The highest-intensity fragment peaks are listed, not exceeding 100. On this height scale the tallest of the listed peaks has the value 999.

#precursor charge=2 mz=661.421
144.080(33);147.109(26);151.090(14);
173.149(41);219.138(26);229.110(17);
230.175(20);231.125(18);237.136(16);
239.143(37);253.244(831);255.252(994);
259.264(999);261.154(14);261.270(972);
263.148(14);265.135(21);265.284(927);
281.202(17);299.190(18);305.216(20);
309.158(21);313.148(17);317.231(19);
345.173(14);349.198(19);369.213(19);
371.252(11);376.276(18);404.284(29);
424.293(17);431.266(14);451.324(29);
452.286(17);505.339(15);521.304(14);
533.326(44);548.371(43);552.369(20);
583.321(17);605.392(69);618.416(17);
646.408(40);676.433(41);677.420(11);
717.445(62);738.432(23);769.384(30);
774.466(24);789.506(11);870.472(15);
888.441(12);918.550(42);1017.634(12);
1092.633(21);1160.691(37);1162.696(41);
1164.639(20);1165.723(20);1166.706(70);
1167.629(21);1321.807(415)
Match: [TMTpro]-VELAGPK[TMTpro] (prob. 90%)
Formula: C48[13C]14H106N10[15N]4O16 | Calculated mass: 1320.8262 Da | Intensity explained: 7% | Backbone bonds with an ion: 6 of 6 | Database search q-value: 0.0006 | Observed mass: 1320.827 Da | Order taken from the database: none
Fragment matches: y1 +K[TMTpro] = 451.324; y2 +P = 548.371; y3 +G = 605.392; y4 +A = 676.433; y5 +L = 789.506; y6 +E = 918.550; b1 +[TMTpro]-V = 404.284; b2 +E = 533.326; b3 +L = 646.408; b4 +A = 717.445; b5 +G = 774.466; a2 = 505.339; a3 = 618.416; tag ion = 305.216

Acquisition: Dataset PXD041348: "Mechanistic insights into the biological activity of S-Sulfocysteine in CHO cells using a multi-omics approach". The specimen is from Cricetulus griseus. The sample: run type: fraction series; strain: CHO-K1 GS; material: cells; extract: tryptic peptides, high pH reversed-phase fraction; fraction: fraction 3. Proteolysis: trypsin. Acquired on timsTOF Pro.